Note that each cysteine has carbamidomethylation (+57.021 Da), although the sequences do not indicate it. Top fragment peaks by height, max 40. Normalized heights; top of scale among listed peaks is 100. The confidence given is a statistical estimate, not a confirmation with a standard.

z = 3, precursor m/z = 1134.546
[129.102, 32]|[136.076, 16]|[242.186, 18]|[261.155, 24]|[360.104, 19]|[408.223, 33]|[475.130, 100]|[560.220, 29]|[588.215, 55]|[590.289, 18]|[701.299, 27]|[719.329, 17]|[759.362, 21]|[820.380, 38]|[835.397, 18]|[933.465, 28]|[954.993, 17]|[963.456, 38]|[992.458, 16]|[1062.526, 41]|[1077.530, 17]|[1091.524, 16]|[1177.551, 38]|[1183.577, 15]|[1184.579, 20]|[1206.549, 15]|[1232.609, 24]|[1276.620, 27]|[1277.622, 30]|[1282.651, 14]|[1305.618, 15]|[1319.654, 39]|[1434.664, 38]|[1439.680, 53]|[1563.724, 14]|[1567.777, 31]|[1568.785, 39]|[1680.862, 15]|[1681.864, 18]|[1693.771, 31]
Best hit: KM(ox)DAFIQYGIVAGVQAMQDSGLEITEENATR
How sure: probable, 90%
Elemental formula: C145H233N39O51S2; Theoretical neutral mass: 3400.6279 Da; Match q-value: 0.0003; From protein: 3-oxoacyl-[acyl-carrier-protein] synthase 2 (fabF, P0AAI7); Protein positions: 70-100; Protein's organism: Escherichia coli; Neutral mass: 3400.616 Da; Order taken from the database: K1-Q7, Y8-I10, A12-A16, M17-Q18, G21-L22, E27-A29, T30-R31
Fragment assignments: 136.076 -> immonium Y, 590.289 -> y5, 719.329 -> y6, 820.380 -> y7, 933.465 -> y8, 1062.526 -> y9, 1183.577 -> b10, 1184.579 -> b10 M+1, 1232.609 -> y11, 1276.620 -> y24++, 1282.651 -> b11, 1319.654 -> y12, 1434.664 -> y13, 1563.724 -> b29++, 1693.771 -> y15

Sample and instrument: Taxon: Escherichia coli. The study develops a neural network (xiRT) to predict chromatographic retention times of crosslinked peptides and uses them to rescore crosslink identifications. Data come from a DSS-crosslinked E. coli lysate separated by SEC, SCX, hSAX and reversed-phase chromatography, and from a crosslinked Fanconi anaemia monoubiquitin ligase complex separated by SCX and reversed phase. Sample conditions: material: Fanconi anaemia monoubiquitin ligase complex; extract: SCX fractionation; fraction: SCX 25 to 28. Digested with trypsin. The instrument was Q Exactive.